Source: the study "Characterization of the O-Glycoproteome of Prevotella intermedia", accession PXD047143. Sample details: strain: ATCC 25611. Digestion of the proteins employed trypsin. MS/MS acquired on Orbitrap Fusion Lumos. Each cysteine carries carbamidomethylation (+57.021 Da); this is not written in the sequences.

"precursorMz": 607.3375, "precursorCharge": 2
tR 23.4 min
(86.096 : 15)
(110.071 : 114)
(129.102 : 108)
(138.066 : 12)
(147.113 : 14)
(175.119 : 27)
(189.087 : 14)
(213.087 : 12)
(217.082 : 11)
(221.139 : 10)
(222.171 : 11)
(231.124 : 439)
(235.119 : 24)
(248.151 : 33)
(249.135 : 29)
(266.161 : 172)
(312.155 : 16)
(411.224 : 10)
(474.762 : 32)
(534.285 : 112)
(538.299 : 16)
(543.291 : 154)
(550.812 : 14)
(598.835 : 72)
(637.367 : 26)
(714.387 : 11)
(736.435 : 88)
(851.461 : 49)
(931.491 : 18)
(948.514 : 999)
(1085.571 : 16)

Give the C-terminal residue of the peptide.
Arginine, i.e. R.

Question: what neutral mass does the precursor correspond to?
1212.660 Da, from (m/z − 1.00728) × 2.

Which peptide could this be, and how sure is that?
KHPDVVYSLR (99%)

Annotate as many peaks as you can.
y1	175.119
y4	538.299
y5	637.367
y6	736.435
y7	851.461
y8	948.514
y8^2+	474.762
y9	1085.571
y9^2+	543.291
b2	266.161
y8-17	931.491
y9-18^2+	534.285
b2-18	248.151
b2-17	249.135
int. PD	213.087
int. HP	235.119
int. PDV	312.155
int. PDVV	411.224
L/I immonium	86.096
H immonium	110.071

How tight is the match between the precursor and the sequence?
Theoretical m/z 607.3380; mass error -0.9 ppm.

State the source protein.
Uncharacterized protein (CLI71_01770, A0A2A6EIA8), residues 103 to 112; it is shared, with other genes numbering 8.

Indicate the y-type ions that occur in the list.
y1, y4, y5, y6, y7, y8 and y9.

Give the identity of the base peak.
It is y8 at m/z 948.514: the last 8 residues (PDVVYSLR), charge 1+.